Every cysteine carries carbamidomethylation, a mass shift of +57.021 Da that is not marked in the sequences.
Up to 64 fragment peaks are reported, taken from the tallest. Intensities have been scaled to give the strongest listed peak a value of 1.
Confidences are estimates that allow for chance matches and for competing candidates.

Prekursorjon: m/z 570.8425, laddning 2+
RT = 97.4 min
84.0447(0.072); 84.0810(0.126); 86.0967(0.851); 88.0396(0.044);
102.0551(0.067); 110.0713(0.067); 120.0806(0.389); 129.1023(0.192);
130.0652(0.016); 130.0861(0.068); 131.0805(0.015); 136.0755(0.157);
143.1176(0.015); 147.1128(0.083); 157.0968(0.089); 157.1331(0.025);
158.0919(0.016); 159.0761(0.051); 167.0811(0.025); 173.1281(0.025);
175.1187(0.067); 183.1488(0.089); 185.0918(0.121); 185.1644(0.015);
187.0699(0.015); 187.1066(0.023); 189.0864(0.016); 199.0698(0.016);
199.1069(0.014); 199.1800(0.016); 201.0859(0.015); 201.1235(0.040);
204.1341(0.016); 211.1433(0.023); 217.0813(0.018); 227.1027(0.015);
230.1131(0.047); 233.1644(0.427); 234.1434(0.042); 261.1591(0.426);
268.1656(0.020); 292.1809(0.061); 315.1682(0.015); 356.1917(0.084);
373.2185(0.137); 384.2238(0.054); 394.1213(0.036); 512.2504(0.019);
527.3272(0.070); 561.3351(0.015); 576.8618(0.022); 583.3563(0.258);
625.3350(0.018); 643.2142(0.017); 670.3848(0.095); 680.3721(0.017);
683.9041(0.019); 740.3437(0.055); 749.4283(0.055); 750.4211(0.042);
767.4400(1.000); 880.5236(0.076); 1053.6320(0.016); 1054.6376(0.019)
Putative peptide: FLIPSPIPTR (prob. 99%)
Formula: C55H89N13O13 | Monoisotopic mass: 1139.6703 Da | Error: +0.1 ppm | Bonds covered: 6 of 9 | Observed mass: 1139.670 Da | Order not shown by the fragments: F1-L2, P6-I7, P8-T9
Assigned peaks: Imm-L/I 86.0967, Imm-F 120.0806, internal PS-CO 157.0968, y_1-NH3 158.0919, internal PS-H2O 167.0811, y_1 175.1187, internal IP-CO 183.1488, internal PS 185.0918, internal PT 199.1069, internal IP 211.1433, a_2 233.1644, b_2 261.1591, y_5²⁺ 292.1809, y_3-NH3 356.1917, y_3 373.2185, y_7²⁺ 384.2238, y_5 583.3563, y_6 670.3848, y_7-H2O 749.4283, y_7 767.4400, y_8 880.5236

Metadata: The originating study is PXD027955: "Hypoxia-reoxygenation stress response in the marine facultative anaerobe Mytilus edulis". Organism: Mytilus edulis. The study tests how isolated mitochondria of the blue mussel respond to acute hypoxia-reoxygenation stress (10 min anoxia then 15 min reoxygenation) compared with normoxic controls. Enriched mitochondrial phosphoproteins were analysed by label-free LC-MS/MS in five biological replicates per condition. The sample: material: digestive gland mitochondria; extract: phosphoprotein enrichment; treatment: normoxic control. Peptides were produced with trypsin as the protease. Tandem mass spectra were obtained on Q Exactive.